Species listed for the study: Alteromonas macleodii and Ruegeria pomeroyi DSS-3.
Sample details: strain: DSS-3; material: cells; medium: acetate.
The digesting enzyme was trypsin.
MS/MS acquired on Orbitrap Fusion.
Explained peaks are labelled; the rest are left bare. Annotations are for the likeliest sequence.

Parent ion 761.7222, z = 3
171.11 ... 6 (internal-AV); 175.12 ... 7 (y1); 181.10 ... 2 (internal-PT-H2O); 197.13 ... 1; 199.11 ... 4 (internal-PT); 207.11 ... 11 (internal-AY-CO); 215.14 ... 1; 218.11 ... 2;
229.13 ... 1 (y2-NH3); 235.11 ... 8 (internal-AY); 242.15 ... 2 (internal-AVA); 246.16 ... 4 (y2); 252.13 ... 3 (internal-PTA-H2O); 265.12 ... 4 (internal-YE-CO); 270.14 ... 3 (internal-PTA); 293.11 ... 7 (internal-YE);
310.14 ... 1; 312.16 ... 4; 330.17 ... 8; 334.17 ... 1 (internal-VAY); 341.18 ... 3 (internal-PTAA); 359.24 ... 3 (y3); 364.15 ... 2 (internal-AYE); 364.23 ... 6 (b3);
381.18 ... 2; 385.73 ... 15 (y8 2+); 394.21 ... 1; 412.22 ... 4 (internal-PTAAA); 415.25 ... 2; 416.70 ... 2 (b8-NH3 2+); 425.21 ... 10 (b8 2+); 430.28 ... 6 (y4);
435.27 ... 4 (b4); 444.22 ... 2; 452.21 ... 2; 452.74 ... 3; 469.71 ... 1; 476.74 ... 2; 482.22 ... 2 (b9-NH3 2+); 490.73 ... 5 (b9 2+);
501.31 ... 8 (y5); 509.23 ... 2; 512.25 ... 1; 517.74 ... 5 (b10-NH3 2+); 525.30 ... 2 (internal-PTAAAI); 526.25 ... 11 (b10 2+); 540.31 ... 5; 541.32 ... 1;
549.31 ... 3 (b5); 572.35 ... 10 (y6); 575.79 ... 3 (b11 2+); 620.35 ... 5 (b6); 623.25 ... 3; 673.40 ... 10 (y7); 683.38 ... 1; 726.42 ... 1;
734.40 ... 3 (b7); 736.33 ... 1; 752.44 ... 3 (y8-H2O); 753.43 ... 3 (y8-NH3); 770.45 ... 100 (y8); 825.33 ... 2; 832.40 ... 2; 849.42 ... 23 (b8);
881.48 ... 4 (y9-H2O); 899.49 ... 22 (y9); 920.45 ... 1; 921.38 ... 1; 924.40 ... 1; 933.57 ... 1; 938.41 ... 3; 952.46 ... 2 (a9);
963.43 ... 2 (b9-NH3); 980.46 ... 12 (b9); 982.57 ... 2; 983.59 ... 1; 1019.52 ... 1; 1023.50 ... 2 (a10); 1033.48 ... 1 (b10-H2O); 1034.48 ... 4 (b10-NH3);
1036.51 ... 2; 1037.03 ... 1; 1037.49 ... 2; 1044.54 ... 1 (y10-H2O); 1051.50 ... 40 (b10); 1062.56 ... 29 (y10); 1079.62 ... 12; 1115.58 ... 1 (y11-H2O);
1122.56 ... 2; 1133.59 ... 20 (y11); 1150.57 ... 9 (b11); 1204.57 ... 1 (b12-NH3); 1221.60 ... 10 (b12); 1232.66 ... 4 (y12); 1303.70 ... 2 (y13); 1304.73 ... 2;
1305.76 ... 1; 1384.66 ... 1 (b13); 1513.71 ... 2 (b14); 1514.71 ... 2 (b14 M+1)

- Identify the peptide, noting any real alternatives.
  {"ILHANANDMAVAYEPTAAAIAR": "very high, 99%"}

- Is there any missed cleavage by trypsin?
  Missed cleavages: none.